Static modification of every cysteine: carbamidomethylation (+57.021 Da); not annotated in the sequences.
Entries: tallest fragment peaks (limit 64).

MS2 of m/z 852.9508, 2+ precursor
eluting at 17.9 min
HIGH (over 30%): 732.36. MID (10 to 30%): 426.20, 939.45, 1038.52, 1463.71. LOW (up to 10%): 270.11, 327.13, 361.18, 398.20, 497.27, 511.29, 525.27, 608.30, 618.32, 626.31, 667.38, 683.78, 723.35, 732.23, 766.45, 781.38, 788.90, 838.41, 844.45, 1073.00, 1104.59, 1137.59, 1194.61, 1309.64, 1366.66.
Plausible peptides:
1) KIPGDGVVTGYGTVEGR (99%)
Modifications: none
Assignments:
| m/z | ion |
|---|---|
| 361.18 | y(3) |
| 618.32 | y(6) |
| 781.38 | y(7) |
| 838.41 | y(8) |
| 939.45 | y(9) |
| 1038.52 | y(10) |
| 1137.59 | y(11) |
| 1194.61 | y(12) |
| 1309.64 | y(13) |
| 1366.66 | y(14) |
| 1463.71 | y(15) |
| 732.36 | y(15)++ |
| 788.90 | y(16)++ |
| 511.29 | b(5) |
| 667.38 | b(7) |
| 766.45 | b(8) |
| 723.35 | y(15)-H2O++ |
| 270.11 | int(PGD) |
| 327.13 | int(PGDG) |
| 426.20 | int(PGDGV) |
| 525.27 | int(PGDGVV) |

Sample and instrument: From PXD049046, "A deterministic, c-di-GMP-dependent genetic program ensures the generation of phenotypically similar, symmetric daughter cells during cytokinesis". Sample origin: Myxococcus xanthus. The peptides come from proteins digested with trypsin. These are HCD spectra acquired on Orbitrap Exploris 480.